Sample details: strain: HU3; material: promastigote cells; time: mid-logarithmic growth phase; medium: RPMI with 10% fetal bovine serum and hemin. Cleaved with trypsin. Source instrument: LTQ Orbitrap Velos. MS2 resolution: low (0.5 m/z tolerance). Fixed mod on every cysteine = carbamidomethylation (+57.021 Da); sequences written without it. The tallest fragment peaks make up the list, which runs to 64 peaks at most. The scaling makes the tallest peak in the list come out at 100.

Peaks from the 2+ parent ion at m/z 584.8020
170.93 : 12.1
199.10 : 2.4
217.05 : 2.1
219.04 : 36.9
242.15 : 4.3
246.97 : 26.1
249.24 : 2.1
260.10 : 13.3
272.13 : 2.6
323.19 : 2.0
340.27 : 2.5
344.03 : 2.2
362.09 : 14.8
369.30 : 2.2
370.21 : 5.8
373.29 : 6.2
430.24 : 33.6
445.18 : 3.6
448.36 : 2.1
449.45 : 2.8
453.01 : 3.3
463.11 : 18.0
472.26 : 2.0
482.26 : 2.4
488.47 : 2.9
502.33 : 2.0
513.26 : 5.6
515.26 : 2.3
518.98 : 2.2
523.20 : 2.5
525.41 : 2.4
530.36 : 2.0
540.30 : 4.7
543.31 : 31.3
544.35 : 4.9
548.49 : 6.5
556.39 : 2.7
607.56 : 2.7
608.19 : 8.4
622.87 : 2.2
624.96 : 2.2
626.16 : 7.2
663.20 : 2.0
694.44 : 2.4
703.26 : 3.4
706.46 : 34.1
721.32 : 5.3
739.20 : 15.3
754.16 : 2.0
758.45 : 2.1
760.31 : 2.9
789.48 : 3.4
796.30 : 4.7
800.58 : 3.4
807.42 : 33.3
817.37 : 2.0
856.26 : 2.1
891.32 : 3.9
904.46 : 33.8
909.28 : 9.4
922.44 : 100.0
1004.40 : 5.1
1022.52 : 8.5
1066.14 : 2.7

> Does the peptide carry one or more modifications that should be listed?
The answer is no.

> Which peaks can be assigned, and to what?
y2 at 260.10; y3 at 373.29; y4 at 430.24; y5 at 543.31; y5++ at 272.13; y6 at 706.46; y7 at 807.42; y8 at 922.44; b2 at 246.97; b3 at 362.09; b4 at 463.11; b5 at 626.16; b6 at 739.20; b7 at 796.30; b8 at 909.28; b9 at 1022.52; y2-H2O at 242.15; y7-H2O at 789.48; b3-H2O at 344.03; b4-H2O at 445.18; b5-H2O at 608.19; b6-H2O at 721.32; b8-H2O at 891.32; b9-H2O at 1004.40; a2 at 219.04; y5 isotope at 544.35

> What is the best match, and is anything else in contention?
DMDTYLGLLK (confidence 0.99)

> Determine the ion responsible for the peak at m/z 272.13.
Identity of m/z 272.13: y5++ - the last 5 residues (LGLLK), charge 2+.